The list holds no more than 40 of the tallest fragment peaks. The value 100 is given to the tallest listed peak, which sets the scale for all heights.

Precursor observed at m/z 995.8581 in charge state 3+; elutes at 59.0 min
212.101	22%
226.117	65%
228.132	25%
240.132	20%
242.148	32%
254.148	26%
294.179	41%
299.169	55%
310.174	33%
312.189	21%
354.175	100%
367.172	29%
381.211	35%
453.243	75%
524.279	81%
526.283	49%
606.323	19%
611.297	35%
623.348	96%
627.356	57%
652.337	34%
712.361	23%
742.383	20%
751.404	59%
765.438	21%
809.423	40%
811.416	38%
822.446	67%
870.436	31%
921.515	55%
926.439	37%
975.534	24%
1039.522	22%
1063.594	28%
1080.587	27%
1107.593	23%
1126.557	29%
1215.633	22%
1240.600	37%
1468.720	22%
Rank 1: (cam)-IQPQQVAVWPTLVDINSLDSLTEAYK
Confidence: 75%
Could also be: anything else (prob. 25%)
Fragment ions:
  226.117 int(QP)
  228.132 int(QV)
  294.179 int(PTL-H2O)
  299.169 b2
  310.174 y2
  312.189 int(PTL)
  354.175 int(QPQ)
  381.211 y3
  453.243 int(PQQV)
  524.279 b4
  526.283 int(PTLVD)
  611.297 y5
  623.348 int(PQQVAV)
  652.337 b5
  751.404 b6
  811.416 y7
  822.446 b7
  921.515 b8
  926.439 y8
  1039.522 y9
  1107.593 b9
  1126.557 y10
  1240.600 y11
  1468.720 y13

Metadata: Recorded for this sample: genotype: wild type. Peptides were produced with trypsin as the protease. Frag. method: HCD.